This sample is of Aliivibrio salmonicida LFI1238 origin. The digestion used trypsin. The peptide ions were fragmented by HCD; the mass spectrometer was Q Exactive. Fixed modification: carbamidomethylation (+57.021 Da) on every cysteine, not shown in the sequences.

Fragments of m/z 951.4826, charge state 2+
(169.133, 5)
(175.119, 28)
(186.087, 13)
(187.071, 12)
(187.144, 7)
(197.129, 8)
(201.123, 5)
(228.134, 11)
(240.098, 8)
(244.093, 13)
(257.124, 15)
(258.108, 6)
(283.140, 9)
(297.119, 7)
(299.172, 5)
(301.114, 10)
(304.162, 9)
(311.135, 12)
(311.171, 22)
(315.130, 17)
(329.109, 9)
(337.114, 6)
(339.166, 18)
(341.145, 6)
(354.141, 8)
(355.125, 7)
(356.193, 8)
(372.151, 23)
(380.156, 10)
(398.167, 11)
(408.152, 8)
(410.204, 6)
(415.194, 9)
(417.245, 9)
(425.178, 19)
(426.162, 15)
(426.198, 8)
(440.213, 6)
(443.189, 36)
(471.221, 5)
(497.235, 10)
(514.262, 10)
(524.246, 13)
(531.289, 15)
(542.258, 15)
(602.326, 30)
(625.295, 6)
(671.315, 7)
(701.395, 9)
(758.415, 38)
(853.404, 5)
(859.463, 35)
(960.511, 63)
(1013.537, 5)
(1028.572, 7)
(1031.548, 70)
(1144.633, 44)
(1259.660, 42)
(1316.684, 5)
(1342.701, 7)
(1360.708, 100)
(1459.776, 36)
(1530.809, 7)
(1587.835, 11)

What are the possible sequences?
1) ADQGAVTDLATTGVANLER, 0.99

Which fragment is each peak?
175.119: y1
186.087: internal-QG
187.071: b2
201.123: internal-VT
228.134: internal-NL
244.093: internal-DQ
257.124: internal-QGA
297.119: b3-H2O
299.172: internal-ANL
301.114: internal-DQG
304.162: y2
315.130: b3
354.141: b4-H2O
355.125: b4-NH3
356.193: internal-QGAV
372.151: b4
415.194: a5
417.245: y3
425.178: b5-H2O
426.162: b5-NH3
443.189: b5
514.262: y4-NH3
524.246: b6-H2O
531.289: y4
542.258: b6
602.326: y5
625.295: b7-H2O
701.395: y6
758.415: y7
853.404: b9-H2O
859.463: y8
960.511: y9
1013.537: y10-H2O
1031.548: y10
1144.633: y11
1259.660: y12
1342.701: y13-H2O
1360.708: y13
1459.776: y14
1530.809: y15
1587.835: y16